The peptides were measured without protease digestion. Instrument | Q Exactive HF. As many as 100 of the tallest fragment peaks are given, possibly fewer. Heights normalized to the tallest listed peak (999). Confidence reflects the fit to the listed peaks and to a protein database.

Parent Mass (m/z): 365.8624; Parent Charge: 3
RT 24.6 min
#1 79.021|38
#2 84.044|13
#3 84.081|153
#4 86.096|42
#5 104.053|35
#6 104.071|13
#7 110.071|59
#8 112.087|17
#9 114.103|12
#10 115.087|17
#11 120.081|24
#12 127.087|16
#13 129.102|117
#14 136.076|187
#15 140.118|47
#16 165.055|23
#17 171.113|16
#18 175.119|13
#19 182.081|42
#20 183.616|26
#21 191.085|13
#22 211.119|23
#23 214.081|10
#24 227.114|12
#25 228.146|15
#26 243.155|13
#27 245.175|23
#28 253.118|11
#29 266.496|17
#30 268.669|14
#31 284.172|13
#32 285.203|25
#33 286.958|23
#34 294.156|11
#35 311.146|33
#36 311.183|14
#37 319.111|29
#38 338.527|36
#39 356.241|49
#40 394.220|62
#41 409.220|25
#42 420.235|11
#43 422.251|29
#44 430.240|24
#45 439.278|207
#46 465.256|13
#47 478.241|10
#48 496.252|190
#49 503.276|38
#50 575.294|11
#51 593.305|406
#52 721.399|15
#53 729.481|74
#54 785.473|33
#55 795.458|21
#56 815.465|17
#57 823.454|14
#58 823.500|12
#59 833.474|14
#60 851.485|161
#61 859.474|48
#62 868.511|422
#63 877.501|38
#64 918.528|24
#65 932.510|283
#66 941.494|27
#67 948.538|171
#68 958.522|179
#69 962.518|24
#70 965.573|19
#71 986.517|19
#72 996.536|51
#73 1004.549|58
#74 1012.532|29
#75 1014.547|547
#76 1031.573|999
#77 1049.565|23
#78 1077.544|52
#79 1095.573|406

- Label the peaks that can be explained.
  182.081 -> y1, 253.118 -> y2, 409.220 -> y3, 496.252 -> y4, 593.305 -> y5, 721.399 -> y6, 877.501 -> y7, 948.538 -> y8, 503.276 -> b4, 478.241 -> y4-H2O, 575.294 -> y5-H2O, 311.183 -> b3-CH4SO, 439.278 -> b4-CH4SO, 191.085 -> a2, 1095.573 -> parent, 356.241 -> internal-ARK, 84.081 -> imm(K-NH3), 104.053 -> imm(M), 112.087 -> imm(R-NH3), 136.076 -> imm(Y)

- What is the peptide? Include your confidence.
  M[Oxidation]ARKPSRAY - 99%

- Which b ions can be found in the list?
  b4.

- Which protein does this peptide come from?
  Deoxyribonuclease-2-alpha (DNASE2, O00115, Homo sapiens), residues 350 to 358.

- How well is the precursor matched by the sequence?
  Since the calculated m/z is 365.8624, the error works out to -0.1 ppm.

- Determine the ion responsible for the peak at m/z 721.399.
  The identity of the m/z 721.399 peak is y6: the last 6 residues (KPSRAY), charge 1+.